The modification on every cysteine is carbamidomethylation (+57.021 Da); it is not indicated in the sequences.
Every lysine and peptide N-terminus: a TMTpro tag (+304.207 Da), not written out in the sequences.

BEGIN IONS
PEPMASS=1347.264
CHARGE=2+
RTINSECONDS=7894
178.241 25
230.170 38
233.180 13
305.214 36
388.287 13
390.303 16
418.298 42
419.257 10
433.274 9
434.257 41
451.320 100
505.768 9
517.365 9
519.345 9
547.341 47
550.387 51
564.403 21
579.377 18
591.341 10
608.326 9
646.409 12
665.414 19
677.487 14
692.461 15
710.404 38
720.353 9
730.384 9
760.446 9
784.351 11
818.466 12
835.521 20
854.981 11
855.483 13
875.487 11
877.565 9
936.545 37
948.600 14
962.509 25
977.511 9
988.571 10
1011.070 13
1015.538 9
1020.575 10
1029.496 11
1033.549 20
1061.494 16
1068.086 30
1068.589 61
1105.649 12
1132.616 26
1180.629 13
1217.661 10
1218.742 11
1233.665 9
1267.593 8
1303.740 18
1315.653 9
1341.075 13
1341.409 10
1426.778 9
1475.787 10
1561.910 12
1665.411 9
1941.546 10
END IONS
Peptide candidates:
1) IVENSDAVTEILNNAELLK - 0.98
Modifications: only the fixed ones
Share of listed intensity explained: 34%
Backbone bonds with an ion: 14 of 18
Taxon: Homo sapiens
Neutral mass: 2692.513 Da
Order not shown by the fragments: S5-D6, E10-I11, A15-E16
Interpreted peaks:
| m/z | ion |
|---|---|
| 451.32 | y1 |
| 564.40 | y2 |
| 677.49 | y3 |
| 877.57 | y5 |
| 1105.65 | y7 |
| 1218.74 | y8 |
| 1561.91 | y11 |
| 418.30 | b1 |
| 517.37 | b2 |
| 646.41 | b3 |
| 760.45 | b4 |
| 962.51 | b6 |
| 1033.55 | b7 |
| 1132.62 | b8 |
| 1233.67 | b9 |
| 1475.79 | b11 |
| 1015.54 | b7-H2O |
| 390.30 | a1 |
| 305.21 | tag ion |

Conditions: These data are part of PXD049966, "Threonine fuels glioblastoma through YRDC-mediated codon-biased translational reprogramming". Organism: Homo sapiens. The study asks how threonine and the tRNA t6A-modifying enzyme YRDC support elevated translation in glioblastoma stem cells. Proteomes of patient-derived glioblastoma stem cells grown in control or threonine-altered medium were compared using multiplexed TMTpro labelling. Protein cleavage by trypsin. For these measurements the instrument was Orbitrap Fusion Lumos and fragmentation was done by HCD.